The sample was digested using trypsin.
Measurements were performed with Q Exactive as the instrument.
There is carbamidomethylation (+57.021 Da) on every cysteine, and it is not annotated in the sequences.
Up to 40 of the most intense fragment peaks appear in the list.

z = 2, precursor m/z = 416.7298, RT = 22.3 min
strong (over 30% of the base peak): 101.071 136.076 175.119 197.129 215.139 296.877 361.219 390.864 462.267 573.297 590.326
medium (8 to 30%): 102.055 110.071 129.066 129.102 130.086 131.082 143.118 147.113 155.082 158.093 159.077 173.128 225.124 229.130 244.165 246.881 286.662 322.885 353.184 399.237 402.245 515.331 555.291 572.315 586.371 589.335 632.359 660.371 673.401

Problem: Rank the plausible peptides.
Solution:
1. LEQTSVR (90%)
2. ELQTSVR (5%)

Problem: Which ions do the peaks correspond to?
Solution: 175.119 [y1 +R]; 361.219 [y3 +SV]; 462.267 [y4 +T]; 590.326 [y5 +Q]; 158.093 [y1-NH3]; 572.315 [y5-H2O]; 573.297 [y5-NH3]; 286.662 [y5-H2O 2+]; 225.124 [b2-H2O]; 353.184 [b3-H2O]; 215.139 [a2]; 101.071 [imm. Q]; 102.055 [imm. E]
Apparently also in the isolation window: TGSALVQR (2+), giving 159.077 [b2]; 402.245 [y3]; 515.331 [y4]; 586.371 [y5]; 673.401 [y6]